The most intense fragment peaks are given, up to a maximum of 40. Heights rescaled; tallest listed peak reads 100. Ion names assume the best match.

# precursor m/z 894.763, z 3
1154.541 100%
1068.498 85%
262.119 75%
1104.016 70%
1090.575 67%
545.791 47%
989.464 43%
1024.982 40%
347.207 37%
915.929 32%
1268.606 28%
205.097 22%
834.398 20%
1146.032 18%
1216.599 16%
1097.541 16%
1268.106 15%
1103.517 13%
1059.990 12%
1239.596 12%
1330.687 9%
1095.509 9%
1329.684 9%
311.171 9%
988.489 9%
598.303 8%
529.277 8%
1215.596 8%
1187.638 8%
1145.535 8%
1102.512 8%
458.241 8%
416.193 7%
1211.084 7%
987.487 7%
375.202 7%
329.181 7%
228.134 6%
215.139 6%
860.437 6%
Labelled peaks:
- y10, 1090.575
- y10^2, 545.791
- y15^2, 834.398
- y16^2 +Y, 915.929
- y17^2 +F, 989.464
- y18^2 +A, 1024.982
- y19^2 +S, 1068.498
- y20^2 +A, 1104.016
- y21^2 +T, 1154.541
- y22^2 +L, 1211.084
- y23^2 +G, 1239.596
- y24^2 +G, 1268.106
- b2 +FG, 205.097
- b3 +G, 262.119
- b4 +L, 375.202
- b11, 1102.512
- y19-NH3^2, 1059.990
- y20-NH3^2, 1095.509
- y21-H2O^2, 1145.535
- y21-NH3^2, 1146.032
- b5-H2O, 458.241
- b6-H2O, 529.277
- a4, 347.207
- LT internal, 215.139
- GGL internal, 228.134
- GGLT internal, 329.181
- y24^2 13C, 1268.606
Best candidate: FGGLTASAFYSFNNN[+0.9840]GQEVAGAFRR [strong, 95%]
Mods: deamidation on N15; Elemental formula: C120H172N34O37; Calculated monoisotopic mass: 2681.2623 Da; Intensity explained: 87%; Cleavages seen: 12 of 24; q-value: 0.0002; Source protein: Porin (H16_A3402, Q0K6A1); Location: 182-206

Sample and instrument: Species: Cupriavidus necator H16. Sample conditions: strain: H16 (DSM 428); genome: GCA_000009285.2; material: whole cells; setting: chemostat steady state; medium: minimal medium, ammonium limitation (fructose carbon source); dilution rate: 0.20 per hour. Enzyme: trypsin. The peptide ions were fragmented by HCD; the mass spectrometer was Q Exactive HF.